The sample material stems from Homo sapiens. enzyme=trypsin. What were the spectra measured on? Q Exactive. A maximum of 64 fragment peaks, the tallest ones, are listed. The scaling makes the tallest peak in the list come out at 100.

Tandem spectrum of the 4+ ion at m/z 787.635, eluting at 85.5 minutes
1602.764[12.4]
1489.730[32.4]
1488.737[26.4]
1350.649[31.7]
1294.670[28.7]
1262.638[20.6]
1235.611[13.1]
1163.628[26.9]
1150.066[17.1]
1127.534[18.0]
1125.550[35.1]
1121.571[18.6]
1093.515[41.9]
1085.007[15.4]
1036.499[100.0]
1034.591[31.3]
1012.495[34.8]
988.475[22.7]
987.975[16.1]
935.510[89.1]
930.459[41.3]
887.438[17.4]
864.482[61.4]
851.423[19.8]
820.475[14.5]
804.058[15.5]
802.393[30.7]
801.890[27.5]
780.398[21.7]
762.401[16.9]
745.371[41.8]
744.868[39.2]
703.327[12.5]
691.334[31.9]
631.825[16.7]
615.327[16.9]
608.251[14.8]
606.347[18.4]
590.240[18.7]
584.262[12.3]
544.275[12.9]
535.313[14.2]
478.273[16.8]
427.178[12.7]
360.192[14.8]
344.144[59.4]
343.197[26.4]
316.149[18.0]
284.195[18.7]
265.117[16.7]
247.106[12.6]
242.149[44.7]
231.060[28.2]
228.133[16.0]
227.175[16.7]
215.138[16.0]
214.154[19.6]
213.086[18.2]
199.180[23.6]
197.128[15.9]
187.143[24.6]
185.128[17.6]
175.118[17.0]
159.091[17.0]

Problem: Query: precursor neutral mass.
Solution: From (m/z − 1.00728) × 4 we get 3146.511 Da.

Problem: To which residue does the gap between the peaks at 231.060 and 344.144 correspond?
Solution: The spacing of 113.084 matches leucine or isoleucine (L/I), whose residue mass is 113.084.

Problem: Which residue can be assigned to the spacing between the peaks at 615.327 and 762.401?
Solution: It works out to 147.074, which fits phenylalanine (F) (residue mass 147.068).

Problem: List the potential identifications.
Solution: DDIYTLQINPDSAVNPEHLSYFHFVGR - 99%

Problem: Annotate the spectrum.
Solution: y1 175.118; y4 478.273; y5 615.327; y6 762.401; y8 1012.495; y10 1262.638; y10++ 631.825; y12 1488.737; y12++ 744.868; y13 1602.764; y13++ 801.890; y14++ 851.423; y16++ 930.459; y17++ 987.975; y18++ 1036.499; y18+++ 691.334; y19++ 1093.515; y20++ 1150.066; b2 231.060; b3 344.144; b5 608.251; y6-NH3 745.371; y19-NH3++ 1085.007; b5-H2O 590.240; b6-H2O 703.327; a3 316.149; TL-CO internal 187.143; TL-H2O internal 197.128; PD internal 213.086; LQ-CO internal 214.154; TL internal 215.138; IN internal 228.133; LQ internal 242.149; YT-H2O internal 247.106; YT internal 265.117; TLQ internal 343.197; PDSAVN internal 584.262; y13++ isotope 802.393; y17++ isotope 988.475; y12 isotope 1489.730